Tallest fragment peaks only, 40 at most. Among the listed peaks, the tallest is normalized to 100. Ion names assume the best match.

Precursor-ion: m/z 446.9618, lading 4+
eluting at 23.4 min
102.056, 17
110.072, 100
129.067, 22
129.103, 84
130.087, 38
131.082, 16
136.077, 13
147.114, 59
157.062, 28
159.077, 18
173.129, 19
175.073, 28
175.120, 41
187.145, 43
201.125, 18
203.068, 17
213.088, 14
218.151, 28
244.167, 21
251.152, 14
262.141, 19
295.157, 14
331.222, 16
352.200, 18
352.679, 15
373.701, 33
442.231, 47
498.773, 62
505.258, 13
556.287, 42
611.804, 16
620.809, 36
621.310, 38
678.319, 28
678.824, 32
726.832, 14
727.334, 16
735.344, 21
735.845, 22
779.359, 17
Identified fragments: 102.056 -> imm. E | 110.072 -> imm. H | 175.073 -> internal-N(+0.98)S-CO | 175.120 -> y1 | 201.125 -> a2 | 203.068 -> internal-N(+0.98)S | 251.152 -> internal-IH | 295.157 -> y7+++ | 331.222 -> y2 | 352.200 -> internal-IHT | 373.701 -> y6++ | 442.231 -> y7++ | 498.773 -> y8++ | 556.287 -> y9++ | 611.804 -> y10-H2O++ | 620.809 -> y10++ | 621.310 -> y10++ 13C | 678.319 -> y11++ | 678.824 -> y11++ 13C | 726.832 -> y12-NH3++ | 727.334 -> y12-NH3++ 13C | 735.344 -> y12++ | 735.845 -> y12++ 13C
Peptide matches: {"LN(+0.98)SNDEDIHTANERR": "60%", "LNSN(+0.98)DEDIHTANERR": "35%"}
Positional isomers that this scan does not fully resolve.
Protein match: Argininosuccinate lyase (ASL, P04424)
Protein positions: 81-95
Protein's organism: Homo sapiens
Neutral mass: 1783.818 Da

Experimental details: Organism of origin: Homo sapiens. Experimental condition: method: Q Exactive, LC-MS/MS. The peptides come from proteins digested with trypsin. The fragmentation method was HCD.